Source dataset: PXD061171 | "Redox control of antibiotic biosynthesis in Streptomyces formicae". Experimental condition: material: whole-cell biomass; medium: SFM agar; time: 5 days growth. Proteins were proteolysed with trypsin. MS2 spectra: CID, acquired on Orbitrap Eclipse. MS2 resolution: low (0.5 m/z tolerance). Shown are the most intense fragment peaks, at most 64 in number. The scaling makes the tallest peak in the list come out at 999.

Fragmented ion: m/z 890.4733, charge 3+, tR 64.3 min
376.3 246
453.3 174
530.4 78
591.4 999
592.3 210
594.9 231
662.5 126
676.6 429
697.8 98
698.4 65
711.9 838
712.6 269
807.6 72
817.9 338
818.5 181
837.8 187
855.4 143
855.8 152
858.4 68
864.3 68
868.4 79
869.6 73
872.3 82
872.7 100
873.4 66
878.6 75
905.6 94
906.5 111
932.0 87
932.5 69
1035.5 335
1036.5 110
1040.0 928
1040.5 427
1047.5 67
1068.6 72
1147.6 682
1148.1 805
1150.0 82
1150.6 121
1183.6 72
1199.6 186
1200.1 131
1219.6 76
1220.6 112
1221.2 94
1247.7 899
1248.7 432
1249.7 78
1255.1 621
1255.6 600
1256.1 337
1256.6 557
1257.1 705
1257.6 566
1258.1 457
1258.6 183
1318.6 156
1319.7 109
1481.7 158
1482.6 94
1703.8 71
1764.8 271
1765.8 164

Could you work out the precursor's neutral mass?
The calculation (m/z − 1.00728) × 3 returns 2668.398 Da.

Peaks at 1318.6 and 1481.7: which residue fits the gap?
Delta = 163.1; match: tyrosine (Y) (residue mass 163.1).

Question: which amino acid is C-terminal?
It is arginine (R).

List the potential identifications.
(tmtpro)-APK(tmtpro)PGEYAPDEVTDGYVPR, probability 0.99

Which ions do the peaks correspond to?
376.3 [b1], 453.3 [b3++], 530.4 [b5++], 591.4 [y5], 592.3 [y5 iso1], 594.9 [b6++], 676.6 [b7++], 711.9 [b8++], 817.9 [b10++], 905.6 [b3], 906.5 [y8], 932.0 [b12++], 1035.5 [y9], 1036.5 [y9 iso1], 1040.0 [b14++], 1068.6 [b15++], 1147.6 [y18++], 1150.0 [b16++], 1199.6 [b17++], 1247.7 [y11], 1248.7 [y11 iso1], 1318.6 [y12], 1319.7 [y12 iso1], 1481.7 [y13], 1482.6 [y13 iso1], 1764.8 [y16], 1765.8 [y16 iso1]

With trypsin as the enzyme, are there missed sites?
None.

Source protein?
Uncharacterized protein (KY5_4746c, A0A291QE59), residues 72 to 90.

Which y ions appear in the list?
y5, y8, y9, y11, y12, y13, y16 and y18.